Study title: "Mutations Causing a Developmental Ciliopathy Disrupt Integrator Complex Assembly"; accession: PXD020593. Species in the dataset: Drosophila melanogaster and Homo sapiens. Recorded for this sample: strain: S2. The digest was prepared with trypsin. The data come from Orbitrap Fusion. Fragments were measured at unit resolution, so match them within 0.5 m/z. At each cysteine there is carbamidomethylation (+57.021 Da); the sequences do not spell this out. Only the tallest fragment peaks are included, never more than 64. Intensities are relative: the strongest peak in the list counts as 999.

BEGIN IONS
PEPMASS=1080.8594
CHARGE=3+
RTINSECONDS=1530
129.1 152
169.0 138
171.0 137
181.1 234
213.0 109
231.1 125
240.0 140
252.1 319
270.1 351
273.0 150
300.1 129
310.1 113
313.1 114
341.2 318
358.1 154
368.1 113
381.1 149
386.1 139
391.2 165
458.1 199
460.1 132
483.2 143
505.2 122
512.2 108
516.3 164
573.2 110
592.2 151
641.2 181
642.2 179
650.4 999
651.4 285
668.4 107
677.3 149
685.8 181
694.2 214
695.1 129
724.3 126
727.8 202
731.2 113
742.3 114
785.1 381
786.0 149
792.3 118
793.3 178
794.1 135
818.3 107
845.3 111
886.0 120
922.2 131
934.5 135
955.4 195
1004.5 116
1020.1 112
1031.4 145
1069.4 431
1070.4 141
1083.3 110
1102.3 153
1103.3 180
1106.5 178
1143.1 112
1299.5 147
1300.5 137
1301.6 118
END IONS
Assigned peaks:
391.2 y3 +PFK
505.2 y4 +N
1004.5 y8
1299.5 y11 +PPT
650.4 y11++
785.1 y14++ +PTA
231.1 b2 +ET
742.3 b8
1020.1 b22++
129.1 y1-H2O
213.0 b2-H2O
310.1 b3-H2O
381.1 b4-H2O
724.3 b8-H2O
300.1 a3
955.4 b10-NH3 or y18++
1300.5 y11 iso1
Possible sequences:
1. ETPAASNAETFAAAPTAAPTAPPTTNHFNPFK (confidence 0.90)
Modifications: none; Theoretical neutral mass: 3239.5524 Da; Precursor error: +1.2 ppm; Matched intensity: 30%; Cleavages seen: 8 of 31; Neutral mass: 3239.556 Da; Stretches of unproven order: E1-T2, P3-A8, E9-A18, P19-A21, P23-T24, T25-F28, P30-K32